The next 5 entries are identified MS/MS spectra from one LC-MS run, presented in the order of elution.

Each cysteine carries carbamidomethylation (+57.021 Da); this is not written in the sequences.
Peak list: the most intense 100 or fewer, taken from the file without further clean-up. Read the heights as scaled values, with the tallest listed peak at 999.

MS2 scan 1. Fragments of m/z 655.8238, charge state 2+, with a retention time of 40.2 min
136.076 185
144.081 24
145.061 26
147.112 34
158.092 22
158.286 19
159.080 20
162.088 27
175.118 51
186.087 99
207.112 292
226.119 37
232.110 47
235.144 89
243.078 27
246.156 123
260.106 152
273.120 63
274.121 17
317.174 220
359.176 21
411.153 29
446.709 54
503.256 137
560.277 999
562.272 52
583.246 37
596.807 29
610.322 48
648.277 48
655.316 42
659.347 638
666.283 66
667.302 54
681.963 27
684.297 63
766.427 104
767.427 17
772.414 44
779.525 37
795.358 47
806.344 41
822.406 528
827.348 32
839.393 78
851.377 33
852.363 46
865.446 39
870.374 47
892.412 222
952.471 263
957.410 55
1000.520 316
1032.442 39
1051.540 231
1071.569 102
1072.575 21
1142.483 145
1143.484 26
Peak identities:
- y1 +K, 147.112
- y6, 610.322
- y8 +DN, 839.393
- y9 +I, 952.471
- y10 +V, 1051.540
- b2 +VC, 260.106
- b3 +V, 359.176
- b6-NH3, 684.297
- a2, 232.110
Candidate peptides:
- VCVIDNGTGFTK [90%]
Mass error: -0.4 ppm | Bonds covered: 5 of 11

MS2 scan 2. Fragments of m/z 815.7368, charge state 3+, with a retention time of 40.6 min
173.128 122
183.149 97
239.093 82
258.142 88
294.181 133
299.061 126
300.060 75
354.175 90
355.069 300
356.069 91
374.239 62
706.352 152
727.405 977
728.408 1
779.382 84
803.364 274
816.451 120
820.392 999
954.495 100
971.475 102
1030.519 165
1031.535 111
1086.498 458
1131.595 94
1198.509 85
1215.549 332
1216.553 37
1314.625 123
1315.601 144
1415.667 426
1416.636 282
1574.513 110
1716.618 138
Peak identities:
- y3 +VQK, 374.239
- y6 +PQQ, 727.405
- y8 +DE, 971.475
- y9 +D, 1086.498
- y10 +E, 1215.549
- y11 +V, 1314.625
- y12 +T, 1415.667
- b6, 706.352
- b7 +N, 820.392
- b9 +PI, 1030.519
- b10 +T, 1131.595
- y2-NH3, 258.142
- y10-NH3, 1198.509
- b7-NH3, 803.364
- int PQQ, 354.175
- y6+i, 728.408
- y10+i, 1216.553
Candidate peptides:
- KTNTFNNPITVEDDEPQQVQK [90%]
Mass error: +2.7 ppm | Bonds covered: 9 of 20 | Protein: PHD-type domain-containing protein (GSPATT00011606001, A0CYY8)

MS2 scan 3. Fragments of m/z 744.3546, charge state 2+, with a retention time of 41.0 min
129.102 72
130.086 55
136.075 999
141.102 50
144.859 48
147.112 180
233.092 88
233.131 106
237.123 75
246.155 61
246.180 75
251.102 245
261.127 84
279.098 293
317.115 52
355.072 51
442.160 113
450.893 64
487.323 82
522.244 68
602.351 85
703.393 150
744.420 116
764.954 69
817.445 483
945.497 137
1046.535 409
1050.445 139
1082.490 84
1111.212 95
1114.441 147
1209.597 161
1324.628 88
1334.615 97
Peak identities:
- y1 +K, 147.112
- y2 +V, 246.180
- y4 +QL, 487.323
- y5 +D, 602.351
- y6 +T, 703.393
- y7 +N, 817.445
- y8 +Q, 945.497
- y9 +T, 1046.535
- y10 +Y, 1209.597
- y11 +D, 1324.628
- b2 +YD, 279.098
- b3 +Y, 442.160
- y1-H2O, 129.102
- y1-NH3, 130.086
- a2, 251.102
- immonium Y, 136.075
Candidate peptides:
- YDYTQNTDQLVK [99%]
Mass error: +0.4 ppm | Bonds covered: 10 of 11 | Protein: RanBD1 domain-containing protein (GSPATT00013107001, A0D3K2)

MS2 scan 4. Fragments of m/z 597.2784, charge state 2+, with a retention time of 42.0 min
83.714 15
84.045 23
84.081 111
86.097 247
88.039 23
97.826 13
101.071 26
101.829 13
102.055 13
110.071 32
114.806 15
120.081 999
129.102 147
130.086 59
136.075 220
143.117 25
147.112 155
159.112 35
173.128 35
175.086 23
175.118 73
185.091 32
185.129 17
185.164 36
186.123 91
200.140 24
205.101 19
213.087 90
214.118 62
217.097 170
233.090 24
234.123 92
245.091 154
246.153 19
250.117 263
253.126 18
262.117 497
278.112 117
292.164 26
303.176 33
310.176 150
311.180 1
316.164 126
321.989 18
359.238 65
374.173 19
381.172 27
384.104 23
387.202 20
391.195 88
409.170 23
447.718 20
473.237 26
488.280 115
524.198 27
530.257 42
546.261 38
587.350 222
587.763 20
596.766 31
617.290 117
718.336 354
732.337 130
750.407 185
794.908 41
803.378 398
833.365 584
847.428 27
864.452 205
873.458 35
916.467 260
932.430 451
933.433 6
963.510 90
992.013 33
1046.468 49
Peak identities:
- y1 +K, 147.112
- y2 +Y, 310.176
- y3 +Y, 473.237
- y4 +G, 530.257
- y5 +S, 617.290
- y6 +T, 718.336
- y7 +D, 833.365
- y8 +V, 932.430
- y9 +N, 1046.468
- b2 +FN, 262.117
- y1-H2O, 129.102
- y1-NH3, 130.086
- y2-H2O, 292.164
- b2-NH3, 245.091
- a2, 234.123
- int NV-CO, 186.123
- int NV, 214.118
- int TSGY, 409.170
- immonium K-NH3, 84.081
- immonium D, 88.039
- immonium F, 120.081
- immonium Y, 136.075
- y2+i, 311.180
- y8+i, 933.433
Candidate peptides:
- FNVDTSGYYK [99%]
Mass error: +1.8 ppm | Bonds covered: 9 of 9
Likely also present: NYLAWNEQR (2+), giving y1 175.118, b2 278.112, y2 303.176, b3 391.195, y4 546.261, y5 732.337, y6 803.378

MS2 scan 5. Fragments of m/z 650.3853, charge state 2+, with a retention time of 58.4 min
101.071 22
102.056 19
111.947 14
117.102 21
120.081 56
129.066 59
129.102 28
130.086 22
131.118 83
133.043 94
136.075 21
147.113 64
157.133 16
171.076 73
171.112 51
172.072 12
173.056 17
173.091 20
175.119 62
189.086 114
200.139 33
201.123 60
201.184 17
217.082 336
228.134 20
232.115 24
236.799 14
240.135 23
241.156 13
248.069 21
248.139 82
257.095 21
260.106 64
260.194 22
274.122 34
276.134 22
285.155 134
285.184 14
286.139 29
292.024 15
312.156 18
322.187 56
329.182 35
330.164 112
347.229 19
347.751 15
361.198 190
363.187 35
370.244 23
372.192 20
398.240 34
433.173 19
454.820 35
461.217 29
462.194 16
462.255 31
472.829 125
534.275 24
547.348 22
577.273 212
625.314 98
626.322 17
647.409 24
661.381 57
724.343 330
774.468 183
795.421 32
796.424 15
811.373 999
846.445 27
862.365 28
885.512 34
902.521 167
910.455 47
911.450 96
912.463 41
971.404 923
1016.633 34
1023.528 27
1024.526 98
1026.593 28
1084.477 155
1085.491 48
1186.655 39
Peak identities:
- y1 +K, 147.113
- y2 +I, 260.194
- y3 +S, 347.229
- y5 +SL, 547.348
- y6 +N, 661.381
- y7 +L, 774.468
- y8 +Q, 902.521
- y11 +GNL, 1186.655
- b2 +IG, 171.112
- b3 +N, 285.155
- b4 +L, 398.240
- y1-H2O, 129.102
- y1-NH3, 130.086
- y6-H2O^2, 322.187
- y8-NH3, 885.512
- b10-NH3, 1023.528
- a4, 370.244
- immonium Q, 101.071
Candidate peptides:
- IGNLQLNSLSIK [90%]
Mass error: +0.2 ppm | Bonds covered: 10 of 11 | Protein: CAP-Gly domain-containing protein (GSPATT00025207001, A0EB06)
Likely also present: TDLCSFSEWR (2+), giving y1 175.119, b2 217.082, b3 330.164, y2 361.198, y4 577.273, y5 724.343, y6 811.373, y7 971.404

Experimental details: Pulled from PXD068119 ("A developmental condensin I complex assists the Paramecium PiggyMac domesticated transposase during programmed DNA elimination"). This one is from Paramecium tetraurelia. The study asks how the Paramecium PiggyMac (Pgm) domesticated transposase and its PgmL partners are targeted during programmed DNA elimination. Proximity labelling proteomes of Pgm and PgmL4a revealed condensin I subunits, and immunoprecipitations of a developmental condensin tested its physical links to the cleavage machinery. Enzyme: trypsin. Spectra from timsTOF Pro 2.